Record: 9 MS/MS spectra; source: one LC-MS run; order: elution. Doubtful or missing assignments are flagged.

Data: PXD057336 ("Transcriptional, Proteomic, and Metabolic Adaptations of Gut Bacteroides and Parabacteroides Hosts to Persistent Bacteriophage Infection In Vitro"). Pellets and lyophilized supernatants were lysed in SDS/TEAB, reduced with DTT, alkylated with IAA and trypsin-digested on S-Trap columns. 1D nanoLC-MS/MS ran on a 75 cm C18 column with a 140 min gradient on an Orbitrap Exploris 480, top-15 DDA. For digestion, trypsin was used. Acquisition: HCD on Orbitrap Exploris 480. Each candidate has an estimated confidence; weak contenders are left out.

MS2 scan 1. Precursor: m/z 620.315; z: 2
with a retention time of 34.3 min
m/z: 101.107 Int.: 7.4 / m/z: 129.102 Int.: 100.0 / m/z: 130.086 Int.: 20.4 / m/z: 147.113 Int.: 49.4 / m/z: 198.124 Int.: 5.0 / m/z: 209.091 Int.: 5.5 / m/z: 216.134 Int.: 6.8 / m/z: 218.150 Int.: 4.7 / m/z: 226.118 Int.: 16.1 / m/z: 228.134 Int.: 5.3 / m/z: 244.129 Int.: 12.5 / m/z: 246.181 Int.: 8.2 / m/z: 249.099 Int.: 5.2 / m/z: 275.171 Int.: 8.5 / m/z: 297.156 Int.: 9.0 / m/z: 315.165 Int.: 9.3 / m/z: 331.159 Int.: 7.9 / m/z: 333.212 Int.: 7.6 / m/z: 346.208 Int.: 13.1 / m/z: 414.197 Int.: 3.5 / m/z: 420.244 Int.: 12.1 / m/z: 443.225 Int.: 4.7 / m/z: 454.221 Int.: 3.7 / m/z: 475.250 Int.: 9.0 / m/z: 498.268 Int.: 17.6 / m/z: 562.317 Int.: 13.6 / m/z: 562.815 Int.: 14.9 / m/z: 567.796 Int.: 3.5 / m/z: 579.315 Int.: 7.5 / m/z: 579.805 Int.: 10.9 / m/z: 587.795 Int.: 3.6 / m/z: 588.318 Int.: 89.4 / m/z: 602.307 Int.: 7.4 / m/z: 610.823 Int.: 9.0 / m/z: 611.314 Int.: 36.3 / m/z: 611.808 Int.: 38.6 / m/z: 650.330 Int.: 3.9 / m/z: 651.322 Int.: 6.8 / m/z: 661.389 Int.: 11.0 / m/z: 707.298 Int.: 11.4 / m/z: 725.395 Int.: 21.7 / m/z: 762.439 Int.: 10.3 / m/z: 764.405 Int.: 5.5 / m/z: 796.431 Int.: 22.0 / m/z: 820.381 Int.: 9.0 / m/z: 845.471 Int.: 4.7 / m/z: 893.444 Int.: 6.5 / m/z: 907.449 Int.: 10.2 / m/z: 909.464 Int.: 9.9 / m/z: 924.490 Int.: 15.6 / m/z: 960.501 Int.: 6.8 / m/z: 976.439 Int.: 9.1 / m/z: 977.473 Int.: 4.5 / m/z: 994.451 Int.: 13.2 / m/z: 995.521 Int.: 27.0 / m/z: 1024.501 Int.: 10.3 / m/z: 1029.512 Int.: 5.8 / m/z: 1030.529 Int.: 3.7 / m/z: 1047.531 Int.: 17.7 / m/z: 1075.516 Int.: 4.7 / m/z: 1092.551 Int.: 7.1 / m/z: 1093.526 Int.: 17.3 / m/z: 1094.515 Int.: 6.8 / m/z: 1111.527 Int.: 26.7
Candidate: KSDM(ox)TGAISSVK - 0.99
Assigned peaks: 101.107 = a1, 129.102 = y1-H2O, 130.086 = y1-NH3, 147.113 = y1, 198.124 = b2-H2O, 216.134 = b2, 246.181 = y2, 331.159 = b3, 333.212 = y3, 414.197 = b4-CH4SO, 420.244 = y4, 454.221 = b9 2+, 588.318 = precursor-CH4SO 2+, 611.314 = precursor-H2O 2+, 611.808 = precursor-NH3 2+, 661.389 = y7, 707.298 = b7, 762.439 = y8, 820.381 = b8, 845.471 = y9-CH4SO, 909.464 = y9, 960.501 = y10-CH4SO, 976.439 = b10-H2O, 994.451 = b10, 1024.501 = y10, 1047.531 = y11-CH4SO, 1075.516 = b11-H2O, 1093.526 = b11, 1094.515 = y11-NH3, 1111.527 = y11
Another precursor seems to contribute: DKAQAHIEAGAK/2 at m/z 619.83, with 218.150 = y2, 244.129 = b2, 275.171 = y3, 315.165 = b3, 346.208 = y4, 443.225 = b4, 475.250 = y5, 651.322 = b6, 725.395 = y7, 764.405 = b7, 796.431 = y8, 893.444 = b8, 924.490 = y9, 995.521 = y10

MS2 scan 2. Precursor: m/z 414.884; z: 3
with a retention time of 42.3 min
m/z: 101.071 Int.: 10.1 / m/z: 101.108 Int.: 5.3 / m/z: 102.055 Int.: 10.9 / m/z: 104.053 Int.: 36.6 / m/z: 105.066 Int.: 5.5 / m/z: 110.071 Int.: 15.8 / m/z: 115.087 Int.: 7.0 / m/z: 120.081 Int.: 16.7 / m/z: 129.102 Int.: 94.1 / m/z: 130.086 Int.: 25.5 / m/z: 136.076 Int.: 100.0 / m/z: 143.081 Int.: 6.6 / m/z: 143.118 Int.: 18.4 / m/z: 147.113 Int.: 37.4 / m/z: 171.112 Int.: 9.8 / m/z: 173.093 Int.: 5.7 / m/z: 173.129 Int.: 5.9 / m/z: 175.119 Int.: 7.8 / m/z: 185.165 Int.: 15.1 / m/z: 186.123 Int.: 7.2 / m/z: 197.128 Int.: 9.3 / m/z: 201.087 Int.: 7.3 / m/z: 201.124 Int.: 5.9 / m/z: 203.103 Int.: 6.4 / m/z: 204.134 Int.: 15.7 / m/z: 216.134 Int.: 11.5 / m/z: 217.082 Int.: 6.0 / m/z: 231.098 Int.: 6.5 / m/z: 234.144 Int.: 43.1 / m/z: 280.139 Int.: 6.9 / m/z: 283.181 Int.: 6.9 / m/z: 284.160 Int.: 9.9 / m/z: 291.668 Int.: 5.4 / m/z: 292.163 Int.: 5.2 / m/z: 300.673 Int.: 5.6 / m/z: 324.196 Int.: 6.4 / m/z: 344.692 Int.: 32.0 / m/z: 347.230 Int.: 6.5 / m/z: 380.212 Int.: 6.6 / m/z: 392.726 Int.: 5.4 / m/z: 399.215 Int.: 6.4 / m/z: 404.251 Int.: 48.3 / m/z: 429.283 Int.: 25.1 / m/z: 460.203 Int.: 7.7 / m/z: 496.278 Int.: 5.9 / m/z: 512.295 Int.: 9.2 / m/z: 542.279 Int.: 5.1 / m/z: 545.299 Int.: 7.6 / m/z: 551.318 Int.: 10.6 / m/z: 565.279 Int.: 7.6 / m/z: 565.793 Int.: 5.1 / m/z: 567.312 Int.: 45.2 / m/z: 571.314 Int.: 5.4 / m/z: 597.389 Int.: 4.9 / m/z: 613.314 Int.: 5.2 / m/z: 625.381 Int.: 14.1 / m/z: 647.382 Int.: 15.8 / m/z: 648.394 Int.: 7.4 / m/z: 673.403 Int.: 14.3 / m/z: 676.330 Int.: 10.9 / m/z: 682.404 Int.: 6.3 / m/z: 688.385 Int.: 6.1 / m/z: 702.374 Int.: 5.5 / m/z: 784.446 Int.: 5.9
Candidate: IKSESMYGLSK - 0.99
Assigned peaks: 101.108 = immonium K, 102.055 = immonium E, 104.053 = immonium M, 129.102 = y1-H2O, 130.086 = y1-NH3, 136.076 = immonium Y, 143.118 = int GL-CO, 147.113 = y1, 171.112 = int GL, 173.129 = int LS-CO, 201.124 = int LS, 216.134 = y2-H2O, 217.082 = int SE, 234.144 = y2, 284.160 = y5 2+, 347.230 = y3, 404.251 = y4, 545.299 = b5, 565.279 = y10 2+, 567.312 = y5, 676.330 = b6

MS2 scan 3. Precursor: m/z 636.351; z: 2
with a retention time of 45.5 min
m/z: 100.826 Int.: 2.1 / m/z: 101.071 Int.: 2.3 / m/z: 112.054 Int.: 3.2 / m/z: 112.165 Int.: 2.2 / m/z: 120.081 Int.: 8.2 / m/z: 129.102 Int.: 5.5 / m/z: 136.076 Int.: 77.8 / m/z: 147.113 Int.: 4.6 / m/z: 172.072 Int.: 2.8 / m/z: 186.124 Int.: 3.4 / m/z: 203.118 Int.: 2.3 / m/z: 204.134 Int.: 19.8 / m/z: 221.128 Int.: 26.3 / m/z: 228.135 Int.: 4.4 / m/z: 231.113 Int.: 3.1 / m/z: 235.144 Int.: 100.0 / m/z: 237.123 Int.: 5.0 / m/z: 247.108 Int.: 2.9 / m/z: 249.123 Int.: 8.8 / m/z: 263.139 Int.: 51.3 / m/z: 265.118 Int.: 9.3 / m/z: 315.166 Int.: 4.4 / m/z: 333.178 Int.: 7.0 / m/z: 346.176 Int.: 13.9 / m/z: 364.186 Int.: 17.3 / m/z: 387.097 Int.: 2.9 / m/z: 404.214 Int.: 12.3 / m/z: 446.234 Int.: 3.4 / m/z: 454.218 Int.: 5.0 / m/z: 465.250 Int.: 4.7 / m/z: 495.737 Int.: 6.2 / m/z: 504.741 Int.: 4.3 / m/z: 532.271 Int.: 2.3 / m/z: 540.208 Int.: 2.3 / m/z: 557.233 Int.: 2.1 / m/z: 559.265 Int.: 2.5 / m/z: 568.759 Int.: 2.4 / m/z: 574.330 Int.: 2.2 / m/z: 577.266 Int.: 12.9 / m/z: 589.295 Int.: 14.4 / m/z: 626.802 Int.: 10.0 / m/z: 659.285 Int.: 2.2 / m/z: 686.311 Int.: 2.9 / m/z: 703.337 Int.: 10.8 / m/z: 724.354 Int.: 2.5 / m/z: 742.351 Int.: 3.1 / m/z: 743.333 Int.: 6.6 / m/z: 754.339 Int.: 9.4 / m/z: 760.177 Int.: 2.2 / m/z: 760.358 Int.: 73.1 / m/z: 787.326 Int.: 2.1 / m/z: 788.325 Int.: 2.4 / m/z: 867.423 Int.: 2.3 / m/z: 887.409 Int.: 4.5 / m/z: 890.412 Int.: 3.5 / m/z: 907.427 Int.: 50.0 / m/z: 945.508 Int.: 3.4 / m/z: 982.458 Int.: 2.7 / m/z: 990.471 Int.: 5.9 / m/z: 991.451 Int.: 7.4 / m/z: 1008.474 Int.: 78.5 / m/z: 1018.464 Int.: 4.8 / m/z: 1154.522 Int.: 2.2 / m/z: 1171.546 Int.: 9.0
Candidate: LNVEEIKPSSR - 0.65; else something unlisted - 0.35
Assigned peaks: 228.135 = b2, 446.234 = y4, 574.330 = y5, 945.508 = y8
Another precursor seems to contribute: VYTFGNGQAEGK/2 at m/z 635.81, with 147.113 = y1, 204.134 = y2, 263.139 = b2, 333.178 = y3, 364.186 = b3, 404.214 = y4, 532.271 = y5, 589.295 = y6, 703.337 = y7, 760.358 = y8, 907.427 = y9, 1008.474 = y10

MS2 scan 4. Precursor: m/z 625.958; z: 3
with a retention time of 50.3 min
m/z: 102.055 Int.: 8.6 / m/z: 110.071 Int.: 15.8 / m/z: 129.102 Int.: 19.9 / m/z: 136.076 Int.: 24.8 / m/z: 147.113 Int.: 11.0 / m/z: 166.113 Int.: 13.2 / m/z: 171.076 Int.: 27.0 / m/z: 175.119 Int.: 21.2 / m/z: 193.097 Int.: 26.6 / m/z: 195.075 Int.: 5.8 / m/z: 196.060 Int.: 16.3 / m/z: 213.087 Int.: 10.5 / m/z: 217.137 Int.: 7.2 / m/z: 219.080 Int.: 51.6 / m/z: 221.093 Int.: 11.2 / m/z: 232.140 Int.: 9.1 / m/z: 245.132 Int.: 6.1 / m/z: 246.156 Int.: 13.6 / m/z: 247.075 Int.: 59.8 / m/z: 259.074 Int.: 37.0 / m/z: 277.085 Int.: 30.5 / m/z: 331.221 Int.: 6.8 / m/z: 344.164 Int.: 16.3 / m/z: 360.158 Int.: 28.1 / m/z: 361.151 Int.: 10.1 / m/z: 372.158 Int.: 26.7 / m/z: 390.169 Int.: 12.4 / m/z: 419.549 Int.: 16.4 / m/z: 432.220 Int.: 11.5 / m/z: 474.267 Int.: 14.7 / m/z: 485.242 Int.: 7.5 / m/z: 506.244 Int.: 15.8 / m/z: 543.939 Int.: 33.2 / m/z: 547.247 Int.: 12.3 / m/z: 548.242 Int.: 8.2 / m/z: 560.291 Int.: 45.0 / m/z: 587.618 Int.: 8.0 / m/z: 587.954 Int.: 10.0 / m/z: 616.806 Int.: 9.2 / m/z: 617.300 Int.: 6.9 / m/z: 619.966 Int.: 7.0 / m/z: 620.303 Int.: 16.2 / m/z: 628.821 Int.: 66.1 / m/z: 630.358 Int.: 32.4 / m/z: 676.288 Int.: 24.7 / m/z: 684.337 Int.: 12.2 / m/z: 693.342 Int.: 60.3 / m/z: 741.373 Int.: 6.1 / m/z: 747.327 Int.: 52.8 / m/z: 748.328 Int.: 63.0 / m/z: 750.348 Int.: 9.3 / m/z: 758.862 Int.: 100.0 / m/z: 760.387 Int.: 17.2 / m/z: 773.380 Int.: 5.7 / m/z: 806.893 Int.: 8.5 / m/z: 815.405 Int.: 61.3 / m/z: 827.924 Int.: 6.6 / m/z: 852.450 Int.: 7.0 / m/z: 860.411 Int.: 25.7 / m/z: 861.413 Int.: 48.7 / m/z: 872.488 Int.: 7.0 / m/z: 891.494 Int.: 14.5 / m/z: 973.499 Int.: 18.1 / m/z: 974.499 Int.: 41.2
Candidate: DMLMEHGATTSLEERR - 0.90
Assigned peaks: 102.055 = immonium E, 110.071 = immonium H, 166.113 = y2 2+, 175.119 = y1, 217.137 = int ML-CO, 219.080 = a2, 245.132 = int ML, 247.075 = b2, 331.221 = y2, 360.158 = b3, 506.244 = y13 3+, 543.939 = y14 3+, 560.291 = y10 2+, 587.618 = y15 3+, 587.954 = y15 3+ isotope, 620.303 = y11-NH3 2+, 628.821 = y11 2+, 684.337 = y12-H2O 2+, 693.342 = y12 2+, 750.348 = y13-NH3 2+, 758.862 = y13 2+, 806.893 = y14-NH3 2+, 815.405 = y14 2+, 973.499 = y8-H2O
Another precursor seems to contribute: EM(ox)ILAEDAEGR/2 at m/z 625.29, with 232.140 = y2, 277.085 = b2, 390.169 = b3, 432.220 = y4, 547.247 = y5, 676.288 = y6, 747.327 = y7, 860.411 = y8

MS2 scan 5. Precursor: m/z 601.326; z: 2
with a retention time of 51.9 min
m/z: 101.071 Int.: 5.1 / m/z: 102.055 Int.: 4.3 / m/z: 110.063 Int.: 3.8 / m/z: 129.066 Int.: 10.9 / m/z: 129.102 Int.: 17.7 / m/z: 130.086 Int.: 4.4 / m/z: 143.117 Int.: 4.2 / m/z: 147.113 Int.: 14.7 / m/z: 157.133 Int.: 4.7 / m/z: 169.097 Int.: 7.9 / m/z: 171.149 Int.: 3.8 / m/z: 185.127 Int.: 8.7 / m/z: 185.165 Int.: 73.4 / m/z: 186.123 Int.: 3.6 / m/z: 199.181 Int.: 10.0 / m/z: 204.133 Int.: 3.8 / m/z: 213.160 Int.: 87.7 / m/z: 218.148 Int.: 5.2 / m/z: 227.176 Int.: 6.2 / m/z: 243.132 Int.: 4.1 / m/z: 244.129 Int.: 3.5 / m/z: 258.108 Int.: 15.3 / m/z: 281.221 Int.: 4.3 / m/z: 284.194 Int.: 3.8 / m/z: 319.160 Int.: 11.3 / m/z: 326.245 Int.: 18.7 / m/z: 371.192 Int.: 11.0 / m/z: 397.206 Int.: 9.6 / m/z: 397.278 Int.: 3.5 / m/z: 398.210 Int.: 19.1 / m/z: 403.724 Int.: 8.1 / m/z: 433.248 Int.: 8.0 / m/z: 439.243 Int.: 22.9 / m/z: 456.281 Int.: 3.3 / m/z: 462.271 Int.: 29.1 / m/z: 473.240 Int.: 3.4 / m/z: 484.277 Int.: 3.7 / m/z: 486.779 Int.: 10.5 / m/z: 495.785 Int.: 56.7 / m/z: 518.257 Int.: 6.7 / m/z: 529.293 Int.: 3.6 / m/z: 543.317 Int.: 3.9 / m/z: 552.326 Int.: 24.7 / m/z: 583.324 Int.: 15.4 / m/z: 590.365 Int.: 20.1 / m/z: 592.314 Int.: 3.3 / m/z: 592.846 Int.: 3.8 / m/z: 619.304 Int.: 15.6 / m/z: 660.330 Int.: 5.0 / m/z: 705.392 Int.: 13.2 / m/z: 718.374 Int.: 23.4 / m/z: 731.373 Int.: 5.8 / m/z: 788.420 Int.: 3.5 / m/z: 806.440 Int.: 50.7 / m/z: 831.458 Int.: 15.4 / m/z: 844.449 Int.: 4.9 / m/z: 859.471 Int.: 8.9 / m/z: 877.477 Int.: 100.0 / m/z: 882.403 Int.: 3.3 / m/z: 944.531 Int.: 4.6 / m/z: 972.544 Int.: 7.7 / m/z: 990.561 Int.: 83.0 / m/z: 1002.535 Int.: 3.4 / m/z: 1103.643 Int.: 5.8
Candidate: GAELLVTGGEQK - 0.90
Assigned peaks: 101.071 = a2, 102.055 = immonium E, 129.066 = b2, 129.102 = y1-H2O, 130.086 = y1-NH3, 147.113 = y1, 258.108 = b3, 371.192 = b4, 456.281 = a5, 484.277 = b5, 518.257 = y5, 592.314 = precursor-H2O 2+, 619.304 = y6, 718.374 = y7, 831.458 = y8
Another precursor seems to contribute: VLIATDKPFAK/2 at m/z 601.86, with 213.160 = b2, 218.148 = y2, 326.245 = b3, 397.278 = b4, 462.271 = y4, 590.365 = y5, 705.392 = y6, 806.440 = y7, 877.477 = y8, 990.561 = y9, 1103.643 = y10

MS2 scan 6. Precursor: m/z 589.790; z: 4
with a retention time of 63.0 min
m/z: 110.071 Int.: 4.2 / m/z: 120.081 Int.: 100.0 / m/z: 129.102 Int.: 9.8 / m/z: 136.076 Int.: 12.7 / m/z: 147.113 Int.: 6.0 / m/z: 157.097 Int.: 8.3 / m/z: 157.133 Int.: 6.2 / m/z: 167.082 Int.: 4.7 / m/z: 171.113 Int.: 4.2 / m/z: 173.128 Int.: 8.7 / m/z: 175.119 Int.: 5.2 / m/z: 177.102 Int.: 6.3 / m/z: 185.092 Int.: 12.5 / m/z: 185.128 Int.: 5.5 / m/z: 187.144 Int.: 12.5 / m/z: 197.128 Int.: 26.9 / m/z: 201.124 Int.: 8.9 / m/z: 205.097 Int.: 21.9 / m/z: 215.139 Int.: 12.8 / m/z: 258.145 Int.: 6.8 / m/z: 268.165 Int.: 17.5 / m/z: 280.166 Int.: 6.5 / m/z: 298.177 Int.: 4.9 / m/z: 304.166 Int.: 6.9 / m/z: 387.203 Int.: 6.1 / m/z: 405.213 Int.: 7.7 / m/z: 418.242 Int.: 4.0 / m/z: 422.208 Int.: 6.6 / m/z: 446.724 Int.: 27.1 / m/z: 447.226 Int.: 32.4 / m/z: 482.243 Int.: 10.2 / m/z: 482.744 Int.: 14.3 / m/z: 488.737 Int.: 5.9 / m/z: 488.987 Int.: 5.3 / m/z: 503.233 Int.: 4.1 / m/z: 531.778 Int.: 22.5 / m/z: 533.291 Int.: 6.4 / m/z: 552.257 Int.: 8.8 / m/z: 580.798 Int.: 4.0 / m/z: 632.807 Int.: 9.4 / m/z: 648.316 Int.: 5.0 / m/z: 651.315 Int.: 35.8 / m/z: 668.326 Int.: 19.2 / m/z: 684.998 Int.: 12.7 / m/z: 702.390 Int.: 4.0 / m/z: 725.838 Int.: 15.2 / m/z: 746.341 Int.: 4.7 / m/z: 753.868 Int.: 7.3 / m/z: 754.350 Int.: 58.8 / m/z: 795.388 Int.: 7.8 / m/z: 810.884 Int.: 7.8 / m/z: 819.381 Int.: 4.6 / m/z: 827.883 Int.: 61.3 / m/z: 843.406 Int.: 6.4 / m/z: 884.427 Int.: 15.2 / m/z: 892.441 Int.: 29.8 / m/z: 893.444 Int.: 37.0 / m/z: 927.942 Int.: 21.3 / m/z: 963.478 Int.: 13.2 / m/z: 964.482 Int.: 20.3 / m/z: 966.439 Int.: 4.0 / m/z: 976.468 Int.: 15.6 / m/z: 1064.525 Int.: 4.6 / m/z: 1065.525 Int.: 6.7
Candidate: FGVTPSIFGDASDC(cam)RKAEATAR - 0.99
Assigned peaks: 120.081 = immonium F, 129.102 = int GV-CO, 157.097 = int GV, 167.082 = int PS-H2O, 173.128 = int VT-CO, 175.119 = y1, 177.102 = a2, 185.092 = int PS, 201.124 = int VT, 205.097 = b2, 258.145 = int GVT, 280.166 = int VTP-H2O, 298.177 = int VTP, 304.166 = b3, 387.203 = b4-H2O, 405.213 = b4, 418.242 = y4, 422.208 = y11 3+, 503.233 = y14 3+, 531.778 = y9 2+, 552.257 = y15 3+, 632.807 = y11 2+, 651.315 = y18 3+, 668.326 = y12 2+, 684.998 = y19 3+, 725.838 = y13 2+, 754.350 = y14 2+, 827.883 = y15 2+, 884.427 = y16 2+, 927.942 = y17 2+, 976.468 = y18 2+
Another precursor seems to contribute: LTAPFDGSIEK/2 at m/z 589.31, with 147.113 = y1, 215.139 = b2, 533.291 = y5, 648.316 = y6, 795.388 = y7, 892.441 = y8, 963.478 = y9, 1064.525 = y10

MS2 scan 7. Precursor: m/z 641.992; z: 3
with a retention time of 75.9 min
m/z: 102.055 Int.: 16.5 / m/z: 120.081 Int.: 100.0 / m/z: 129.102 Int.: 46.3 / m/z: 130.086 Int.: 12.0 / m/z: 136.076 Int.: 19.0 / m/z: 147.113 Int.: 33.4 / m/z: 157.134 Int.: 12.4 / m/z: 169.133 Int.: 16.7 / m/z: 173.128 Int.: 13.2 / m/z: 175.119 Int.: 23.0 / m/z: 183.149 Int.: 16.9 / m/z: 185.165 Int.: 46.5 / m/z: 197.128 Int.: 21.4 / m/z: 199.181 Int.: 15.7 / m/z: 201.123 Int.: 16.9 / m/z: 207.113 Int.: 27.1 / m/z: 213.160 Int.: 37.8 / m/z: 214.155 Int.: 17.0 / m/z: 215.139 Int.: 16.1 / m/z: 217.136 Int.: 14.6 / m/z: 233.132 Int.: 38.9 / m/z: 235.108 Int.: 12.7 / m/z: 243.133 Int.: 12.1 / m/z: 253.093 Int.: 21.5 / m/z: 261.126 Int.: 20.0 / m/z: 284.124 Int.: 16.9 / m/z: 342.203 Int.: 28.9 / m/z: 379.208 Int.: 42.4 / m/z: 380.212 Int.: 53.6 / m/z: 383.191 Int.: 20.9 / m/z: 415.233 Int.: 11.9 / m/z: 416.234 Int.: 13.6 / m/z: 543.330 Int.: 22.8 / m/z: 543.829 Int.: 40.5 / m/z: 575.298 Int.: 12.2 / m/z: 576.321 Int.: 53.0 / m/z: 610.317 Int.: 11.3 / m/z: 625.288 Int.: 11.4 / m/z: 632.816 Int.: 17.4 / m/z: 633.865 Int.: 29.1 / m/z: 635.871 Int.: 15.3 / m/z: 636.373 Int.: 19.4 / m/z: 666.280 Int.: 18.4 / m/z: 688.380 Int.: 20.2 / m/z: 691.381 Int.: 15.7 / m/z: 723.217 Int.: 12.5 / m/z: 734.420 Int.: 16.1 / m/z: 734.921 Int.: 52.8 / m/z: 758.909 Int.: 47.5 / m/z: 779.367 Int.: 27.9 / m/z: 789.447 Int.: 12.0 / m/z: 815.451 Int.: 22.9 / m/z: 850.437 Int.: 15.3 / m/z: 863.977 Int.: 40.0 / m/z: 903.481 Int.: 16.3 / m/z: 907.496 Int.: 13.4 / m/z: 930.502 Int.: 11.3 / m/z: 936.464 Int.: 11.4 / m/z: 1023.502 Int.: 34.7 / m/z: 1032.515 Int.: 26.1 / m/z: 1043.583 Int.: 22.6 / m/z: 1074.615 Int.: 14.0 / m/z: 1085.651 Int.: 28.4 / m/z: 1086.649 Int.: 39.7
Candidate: DHGLENLIEGELRPGM(ox)K - 0.90
Assigned peaks: 102.055 = immonium E, 129.102 = y1-H2O, 130.086 = y1-NH3, 147.113 = y1, 253.093 = b2, 666.280 = b6, 779.367 = b7, 1032.515 = y9

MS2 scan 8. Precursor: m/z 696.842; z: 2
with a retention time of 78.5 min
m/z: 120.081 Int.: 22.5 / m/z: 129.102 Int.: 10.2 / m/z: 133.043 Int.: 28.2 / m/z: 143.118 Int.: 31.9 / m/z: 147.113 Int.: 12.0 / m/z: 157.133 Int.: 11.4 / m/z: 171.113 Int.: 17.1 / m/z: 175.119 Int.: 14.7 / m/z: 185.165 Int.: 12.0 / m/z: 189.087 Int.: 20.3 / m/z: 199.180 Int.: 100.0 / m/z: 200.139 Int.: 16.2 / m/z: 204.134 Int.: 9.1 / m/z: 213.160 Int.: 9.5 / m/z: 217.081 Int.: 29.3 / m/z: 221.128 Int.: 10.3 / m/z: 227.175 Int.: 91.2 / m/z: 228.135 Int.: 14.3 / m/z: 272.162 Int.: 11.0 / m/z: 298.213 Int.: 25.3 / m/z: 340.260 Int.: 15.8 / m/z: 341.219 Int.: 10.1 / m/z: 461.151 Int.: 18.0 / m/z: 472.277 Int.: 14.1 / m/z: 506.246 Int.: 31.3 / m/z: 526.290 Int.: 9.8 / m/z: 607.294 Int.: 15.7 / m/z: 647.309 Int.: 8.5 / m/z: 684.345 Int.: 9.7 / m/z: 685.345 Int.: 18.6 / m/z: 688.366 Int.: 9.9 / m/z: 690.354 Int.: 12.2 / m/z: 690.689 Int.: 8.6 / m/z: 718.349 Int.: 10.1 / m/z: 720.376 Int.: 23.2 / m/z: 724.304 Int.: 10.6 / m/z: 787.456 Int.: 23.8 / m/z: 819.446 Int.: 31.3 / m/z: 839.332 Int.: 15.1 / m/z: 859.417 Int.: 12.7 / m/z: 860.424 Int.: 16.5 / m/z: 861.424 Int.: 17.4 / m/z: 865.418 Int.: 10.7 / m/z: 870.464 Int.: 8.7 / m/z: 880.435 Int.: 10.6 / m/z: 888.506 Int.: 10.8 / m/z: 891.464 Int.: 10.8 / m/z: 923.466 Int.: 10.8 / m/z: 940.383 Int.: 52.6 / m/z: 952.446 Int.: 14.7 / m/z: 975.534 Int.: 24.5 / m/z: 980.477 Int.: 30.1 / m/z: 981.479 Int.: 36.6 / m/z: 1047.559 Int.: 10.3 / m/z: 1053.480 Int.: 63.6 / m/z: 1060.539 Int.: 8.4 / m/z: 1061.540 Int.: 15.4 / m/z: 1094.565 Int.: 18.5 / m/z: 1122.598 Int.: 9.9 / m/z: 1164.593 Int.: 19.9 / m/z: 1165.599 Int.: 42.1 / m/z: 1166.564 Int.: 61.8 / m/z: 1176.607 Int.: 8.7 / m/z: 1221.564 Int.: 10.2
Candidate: SEEDIVLTPMMK - 0.99
Assigned peaks: 129.102 = y1-H2O, 147.113 = y1, 189.087 = a2, 217.081 = b2, 461.151 = b4, 506.246 = y4, 607.294 = y5, 720.376 = y6, 819.446 = y7, 1047.559 = y9, 1176.607 = y10
Another precursor seems to contribute: NLLTSFAGESQAR/2 at m/z 697.35, with 175.119 = y1, 228.135 = b2, 341.219 = b3, 647.309 = y6, 718.349 = y7, 865.418 = y8, 952.446 = y9

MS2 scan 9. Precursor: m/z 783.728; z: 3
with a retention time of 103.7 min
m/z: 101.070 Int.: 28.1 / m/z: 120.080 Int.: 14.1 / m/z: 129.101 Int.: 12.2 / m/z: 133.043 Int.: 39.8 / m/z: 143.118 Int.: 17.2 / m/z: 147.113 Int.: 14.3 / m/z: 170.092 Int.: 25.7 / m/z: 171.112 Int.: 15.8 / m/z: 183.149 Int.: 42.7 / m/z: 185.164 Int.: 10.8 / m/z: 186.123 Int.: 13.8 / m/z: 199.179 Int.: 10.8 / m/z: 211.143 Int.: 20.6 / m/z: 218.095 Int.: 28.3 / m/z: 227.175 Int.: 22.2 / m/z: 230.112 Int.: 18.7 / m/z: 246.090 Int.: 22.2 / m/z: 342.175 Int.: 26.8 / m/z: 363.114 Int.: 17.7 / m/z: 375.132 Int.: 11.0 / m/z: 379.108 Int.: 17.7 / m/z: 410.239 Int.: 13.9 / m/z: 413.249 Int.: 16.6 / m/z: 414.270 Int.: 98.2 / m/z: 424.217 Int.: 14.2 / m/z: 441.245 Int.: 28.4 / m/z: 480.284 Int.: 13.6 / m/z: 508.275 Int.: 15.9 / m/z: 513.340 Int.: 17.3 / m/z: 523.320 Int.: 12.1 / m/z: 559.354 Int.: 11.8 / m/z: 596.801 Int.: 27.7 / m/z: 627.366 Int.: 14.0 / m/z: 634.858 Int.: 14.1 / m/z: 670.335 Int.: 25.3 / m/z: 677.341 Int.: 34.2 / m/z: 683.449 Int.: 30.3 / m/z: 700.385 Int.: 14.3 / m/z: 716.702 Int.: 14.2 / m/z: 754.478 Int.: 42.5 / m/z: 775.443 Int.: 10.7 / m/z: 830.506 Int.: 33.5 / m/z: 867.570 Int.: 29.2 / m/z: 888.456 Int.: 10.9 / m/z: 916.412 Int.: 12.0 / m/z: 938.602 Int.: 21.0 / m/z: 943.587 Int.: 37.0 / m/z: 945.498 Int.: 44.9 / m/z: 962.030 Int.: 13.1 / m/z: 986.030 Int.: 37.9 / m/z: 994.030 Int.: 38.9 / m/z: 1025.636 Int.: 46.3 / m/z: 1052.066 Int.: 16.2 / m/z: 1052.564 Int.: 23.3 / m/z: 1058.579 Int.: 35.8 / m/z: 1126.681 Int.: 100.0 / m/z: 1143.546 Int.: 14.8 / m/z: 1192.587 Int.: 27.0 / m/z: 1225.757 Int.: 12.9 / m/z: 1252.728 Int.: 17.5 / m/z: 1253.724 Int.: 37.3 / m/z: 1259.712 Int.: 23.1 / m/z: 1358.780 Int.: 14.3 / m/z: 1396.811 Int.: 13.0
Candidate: MAC(cam)PDM(ox)TLEQNVLSALGQVKK - 0.85; else something unlisted - 0.15
Assigned peaks: 101.070 = immonium Q, 129.101 = y1-H2O, 133.043 = immonium C(cam), 147.113 = y1, 363.114 = b3, 559.354 = y5, 830.506 = y8, 943.587 = y9, 945.498 = y17 2+, 962.030 = y18-CH4SO 2+, 994.030 = y18 2+, 1025.636 = y10-NH3
Another precursor seems to contribute: AVGNVTSALAGLVPGLK/2 at m/z 783.97, with 171.112 = b2, 342.175 = b4, 414.270 = y4, 441.245 = b5, 513.340 = y5, 754.478 = y8, 938.602 = y10, 1126.681 = y12, 1396.811 = y15